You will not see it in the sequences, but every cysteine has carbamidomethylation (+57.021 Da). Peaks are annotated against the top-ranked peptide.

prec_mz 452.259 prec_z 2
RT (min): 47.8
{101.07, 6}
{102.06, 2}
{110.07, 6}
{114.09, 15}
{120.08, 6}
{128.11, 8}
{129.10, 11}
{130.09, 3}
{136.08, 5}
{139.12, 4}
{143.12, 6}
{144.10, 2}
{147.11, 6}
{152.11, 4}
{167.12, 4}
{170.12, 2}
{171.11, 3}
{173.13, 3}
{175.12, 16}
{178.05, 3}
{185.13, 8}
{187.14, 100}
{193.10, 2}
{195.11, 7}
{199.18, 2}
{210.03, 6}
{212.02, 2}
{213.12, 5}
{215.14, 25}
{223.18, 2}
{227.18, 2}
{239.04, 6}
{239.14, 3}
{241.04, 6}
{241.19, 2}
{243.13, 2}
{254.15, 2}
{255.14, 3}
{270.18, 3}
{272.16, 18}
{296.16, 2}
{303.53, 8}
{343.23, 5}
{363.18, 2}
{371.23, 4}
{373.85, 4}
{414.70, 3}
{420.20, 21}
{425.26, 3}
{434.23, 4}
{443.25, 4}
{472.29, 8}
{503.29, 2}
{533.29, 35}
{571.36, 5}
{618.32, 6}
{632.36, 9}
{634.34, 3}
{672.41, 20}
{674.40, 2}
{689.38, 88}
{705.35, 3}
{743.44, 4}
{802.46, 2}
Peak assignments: 143.12 (int. LG-CO), 171.11 (int. LG), 175.12 (y1), 187.14 (a2), 215.14 (b2), 254.15 (b3-H2O), 270.18 (int. LGV), 272.16 (b3), 343.23 (a4), 363.18 (y3), 371.23 (b4), 420.20 (y4), 533.29 (y5), 632.36 (y6), 689.38 (y7), 802.46 (y8)
Interpretation: TLGVLGMGR, probability 0.99
Cleavages seen: 7 of 8 | Observed mass: 902.503 Da

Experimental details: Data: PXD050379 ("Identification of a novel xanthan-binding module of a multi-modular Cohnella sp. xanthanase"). Material from Cohnella sp. was analysed. Conditions of this sample: strain: 56 VKM B-36720; genome: JAZDQE000000000; material: culture supernatant (secretome); extract: in-gel tryptic digest. Digestion protease: trypsin. Mass spectrometer: Q Exactive HF. Fragmentation method: HCD.